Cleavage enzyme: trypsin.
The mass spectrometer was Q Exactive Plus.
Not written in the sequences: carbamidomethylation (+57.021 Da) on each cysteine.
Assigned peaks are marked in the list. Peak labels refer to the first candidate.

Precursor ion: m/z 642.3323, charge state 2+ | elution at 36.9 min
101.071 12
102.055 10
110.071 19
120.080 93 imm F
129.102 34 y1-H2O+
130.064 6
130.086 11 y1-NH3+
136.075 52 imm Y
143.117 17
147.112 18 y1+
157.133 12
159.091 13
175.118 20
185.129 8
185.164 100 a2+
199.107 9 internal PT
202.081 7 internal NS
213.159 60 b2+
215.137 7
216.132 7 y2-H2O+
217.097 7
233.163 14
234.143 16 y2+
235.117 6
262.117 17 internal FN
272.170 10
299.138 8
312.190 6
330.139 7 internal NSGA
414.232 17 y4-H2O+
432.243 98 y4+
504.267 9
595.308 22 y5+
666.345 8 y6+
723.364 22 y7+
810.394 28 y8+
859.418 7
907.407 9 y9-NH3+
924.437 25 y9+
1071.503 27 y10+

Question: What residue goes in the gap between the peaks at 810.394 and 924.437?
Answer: A residue mass of 114.043, that of asparagine (N), matches the observed gap of 114.043.

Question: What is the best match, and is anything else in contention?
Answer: VLFNSGAYPTSK (secure, 99%)

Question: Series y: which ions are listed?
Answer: y1, y2, y4, y5, y6, y7, y8, y9 and y10.

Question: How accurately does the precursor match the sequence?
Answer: The calculated m/z comes out at 642.3352, for an error of -4.4 ppm.

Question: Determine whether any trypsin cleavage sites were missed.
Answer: It has none.

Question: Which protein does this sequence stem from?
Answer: Photosystem II Psb31 protein domain-containing protein (PTTT1_LOCUS8987, A0A8J9SXJ5), residues 76 to 87.